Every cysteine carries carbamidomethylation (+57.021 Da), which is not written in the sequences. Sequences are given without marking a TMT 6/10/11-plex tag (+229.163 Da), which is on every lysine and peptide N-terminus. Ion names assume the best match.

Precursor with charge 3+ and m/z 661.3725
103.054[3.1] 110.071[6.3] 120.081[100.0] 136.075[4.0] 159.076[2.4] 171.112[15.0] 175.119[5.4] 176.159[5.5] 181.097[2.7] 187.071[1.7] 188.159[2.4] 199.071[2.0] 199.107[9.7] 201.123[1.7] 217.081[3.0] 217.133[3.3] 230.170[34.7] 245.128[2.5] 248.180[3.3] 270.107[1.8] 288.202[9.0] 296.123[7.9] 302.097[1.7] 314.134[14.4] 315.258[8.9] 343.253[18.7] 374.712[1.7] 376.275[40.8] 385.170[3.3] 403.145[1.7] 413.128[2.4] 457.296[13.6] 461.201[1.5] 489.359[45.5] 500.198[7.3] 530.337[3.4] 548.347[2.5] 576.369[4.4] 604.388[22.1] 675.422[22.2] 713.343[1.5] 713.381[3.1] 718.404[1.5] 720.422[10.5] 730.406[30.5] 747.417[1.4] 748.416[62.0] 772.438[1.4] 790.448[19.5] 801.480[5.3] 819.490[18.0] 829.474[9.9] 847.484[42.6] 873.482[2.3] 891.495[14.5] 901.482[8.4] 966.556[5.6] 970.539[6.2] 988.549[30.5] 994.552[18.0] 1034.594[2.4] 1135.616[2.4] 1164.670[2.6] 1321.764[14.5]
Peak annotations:
y1	376.275
y2	489.359
y3	604.388
y4	675.422
y5	790.448
y6	891.495
y7	988.549
y8	1135.616
b1	343.253
b2	457.296
b5	748.416
b6	847.484
b7	994.552
y5-H2O	772.438
y6-H2O	873.482
y7-H2O	970.539
b5-H2O	730.406
b6-H2O	829.474
a1	315.258
a3	576.369
a5	720.422
a6	819.490
a7	966.556
DA-CO internal	159.076
PT-CO internal	171.112
PT-H2O internal	181.097
DA internal	187.071
TD-H2O internal	199.071
PT internal	199.107
TD internal	217.081
FP-CO internal	217.133
FP internal	245.128
PTD-H2O internal	296.123
DAD internal	302.097
PTD internal	314.134
PTDA internal	385.170
TDAD internal	403.145
FPTD internal	461.201
PTDAD internal	500.198
Imm-F	120.081
tag ion	230.170
Call: INFGSVFPTDADLK, 99%
Molecular formula: C86[13C]8H146N18[15N]2O26; Calculated mass: 1981.0926 Da; Precursor error: +1.5 ppm; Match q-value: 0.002; Source protein: VWFA domain-containing protein (NEMVEDRAFT_v1g207953, A7S7E3); Position in protein: 3002-3015; Measured neutral mass: 1981.096 Da; Order not fixed by the main ion series: F3-S5

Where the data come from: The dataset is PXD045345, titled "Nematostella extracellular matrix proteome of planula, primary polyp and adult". The sample derives from Nematostella vectensis. Experimental condition: material: decellularized mesoglea (extracellular matrix). Enzyme: trypsin. Mass spectrometer used: Q Exactive.